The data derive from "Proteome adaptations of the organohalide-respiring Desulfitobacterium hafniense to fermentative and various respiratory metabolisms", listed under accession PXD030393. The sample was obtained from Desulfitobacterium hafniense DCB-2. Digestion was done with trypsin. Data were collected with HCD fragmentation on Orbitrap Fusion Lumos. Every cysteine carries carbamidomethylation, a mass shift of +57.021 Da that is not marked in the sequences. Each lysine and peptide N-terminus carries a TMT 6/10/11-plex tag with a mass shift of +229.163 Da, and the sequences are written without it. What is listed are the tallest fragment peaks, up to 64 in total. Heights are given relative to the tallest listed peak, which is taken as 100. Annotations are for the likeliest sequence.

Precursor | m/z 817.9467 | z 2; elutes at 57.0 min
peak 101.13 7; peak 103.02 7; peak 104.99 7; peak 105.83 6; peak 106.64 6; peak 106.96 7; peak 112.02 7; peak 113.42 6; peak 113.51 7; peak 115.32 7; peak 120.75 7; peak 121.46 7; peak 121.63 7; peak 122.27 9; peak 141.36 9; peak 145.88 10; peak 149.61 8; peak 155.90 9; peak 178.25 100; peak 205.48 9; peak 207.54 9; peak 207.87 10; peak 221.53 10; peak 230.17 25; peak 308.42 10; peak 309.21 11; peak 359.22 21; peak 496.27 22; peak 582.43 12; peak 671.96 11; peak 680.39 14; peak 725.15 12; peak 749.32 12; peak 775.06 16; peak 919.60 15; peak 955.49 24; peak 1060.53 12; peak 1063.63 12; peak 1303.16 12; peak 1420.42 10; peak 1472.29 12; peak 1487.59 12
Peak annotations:
955.49 y5
359.22 b1
496.27 b2
680.39 b4
230.17 whole tag
Sequence: EHLAYQCQK
P(correct): 90%
Formula: C66[13C]8H117N17[15N]2O20S
Calculated monoisotopic mass: 1633.8652 Da
Precursor error: +8.3 ppm
Species: Desulfitobacterium hafniense
Residues whose order the peaks leave open: L3-A4, Y5-K9